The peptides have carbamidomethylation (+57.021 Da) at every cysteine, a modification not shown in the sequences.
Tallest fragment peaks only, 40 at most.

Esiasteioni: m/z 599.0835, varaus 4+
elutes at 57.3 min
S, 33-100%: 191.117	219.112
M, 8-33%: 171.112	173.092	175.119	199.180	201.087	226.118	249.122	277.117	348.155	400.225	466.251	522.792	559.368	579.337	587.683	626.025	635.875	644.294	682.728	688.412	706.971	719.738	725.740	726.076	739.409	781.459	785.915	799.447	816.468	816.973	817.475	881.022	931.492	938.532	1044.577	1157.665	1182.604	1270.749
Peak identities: 175.119 y1, 559.368 y4, 688.412 y5, 816.468 y6, 931.492 y7, 466.251 y7++, 1044.577 y8, 522.792 y8++, 1157.665 y9, 579.337 y9++, 1270.749 y10, 635.875 y10++, 781.459 y12++, 816.973 y13++, 881.022 y14++, 587.683 y14+++, 938.532 y15++, 626.025 y15+++, 682.728 y17+++, 725.740 y18+++, 219.112 b2, 348.155 b3, 799.447 y6-NH3, 400.225 y6-NH3++, 191.117 a2, 171.112 internal AV, 173.092 internal EA-CO, 201.087 internal EA, 249.122 internal FE-CO, 277.117 internal FE, 726.076 y18+++ isotope, 817.475 y13++ isotope
Proposed peptide: AFEAVDKAYKLLLDQEQKKR
Conf.: confident, 99%
Elemental formula: C108H177N29O32
Calculated monoisotopic mass: 2392.3114 Da
Explained intensity: 86%
Protein: DnaJ homolog subfamily C member 8 (DNAJC8, O75937)
Protein positions: 99-118

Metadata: The specimen is from Homo sapiens. The sample: clinical group: rheumatoid arthritis; material: CD14+ monocytes; method: LC-MS/MS Q Exactive. The enzyme used for digestion was trypsin. Fragmentation by HCD.